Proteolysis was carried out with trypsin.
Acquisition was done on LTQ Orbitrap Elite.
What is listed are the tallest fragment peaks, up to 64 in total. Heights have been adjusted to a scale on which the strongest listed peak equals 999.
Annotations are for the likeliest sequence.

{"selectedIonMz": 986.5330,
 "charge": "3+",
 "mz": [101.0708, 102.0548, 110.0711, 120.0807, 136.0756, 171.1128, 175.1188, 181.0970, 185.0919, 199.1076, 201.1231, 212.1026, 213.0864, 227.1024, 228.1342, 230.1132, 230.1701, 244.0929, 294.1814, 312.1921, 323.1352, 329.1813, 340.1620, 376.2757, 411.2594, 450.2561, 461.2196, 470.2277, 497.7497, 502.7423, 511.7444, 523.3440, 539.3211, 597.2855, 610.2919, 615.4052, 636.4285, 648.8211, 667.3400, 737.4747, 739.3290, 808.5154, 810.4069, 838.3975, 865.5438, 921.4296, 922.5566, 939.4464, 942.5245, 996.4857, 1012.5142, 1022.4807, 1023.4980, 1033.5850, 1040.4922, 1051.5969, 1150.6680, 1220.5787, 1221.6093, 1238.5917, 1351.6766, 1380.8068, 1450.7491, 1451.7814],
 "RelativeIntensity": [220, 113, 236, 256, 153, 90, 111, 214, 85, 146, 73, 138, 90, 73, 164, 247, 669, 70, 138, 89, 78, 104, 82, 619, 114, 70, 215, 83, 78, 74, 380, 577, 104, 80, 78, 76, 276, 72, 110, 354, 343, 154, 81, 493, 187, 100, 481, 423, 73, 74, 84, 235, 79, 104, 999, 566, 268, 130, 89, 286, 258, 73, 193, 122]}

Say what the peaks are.
m/z 376.2757: y1+ +K(tmt)
m/z 523.3440: y2+ +F
m/z 636.4285: y3+ +L
m/z 737.4747: y4+ +T
m/z 808.5154: y5+ +A
m/z 922.5566: y7+ +GG
m/z 1051.5969: y8+ +E
m/z 1150.6680: y9+ +V
m/z 450.2561: b2+ +(tmt)-GY
m/z 610.2919: b3+ +C(cam)
m/z 739.3290: b4+ +E
m/z 838.3975: b5+ +V
m/z 939.4464: b6+ +T
m/z 1040.4922: b7+ +T
m/z 1238.5917: b9+ +PT
m/z 1351.6766: b10+ +L
m/z 1450.7491: b11+ +V
m/z 1033.5850: y8-H2O+
m/z 921.4296: b6-H2O+
m/z 1022.4807: b7-H2O+
m/z 1220.5787: b9-H2O+
m/z 810.4069: a5+
m/z 171.1128: internal TP-CO
m/z 181.0970: internal TP-H2O
m/z 199.1076: internal TP
m/z 201.1231: internal VT
m/z 212.1026: internal QT-H2O
m/z 228.1342: internal VQ
m/z 230.1132: internal QT
m/z 244.0929: internal EGG
m/z 294.1814: internal PTL-H2O
m/z 312.1921: internal PTL
m/z 329.1813: internal VQT
m/z 411.2594: internal PTLV
m/z 539.3211: internal PTLVQ
m/z 101.0708: imm(Q)
m/z 102.0548: imm(E)
m/z 120.0807: imm(F)
m/z 136.0756: imm(Y)
m/z 230.1701: intact tag

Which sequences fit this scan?
(tmt)-GYC(cam)EVTTPTLVQTQVEGGATLFK(tmt), confident, 99%

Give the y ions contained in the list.
y1, y2, y3, y4, y5, y7, y8 and y9.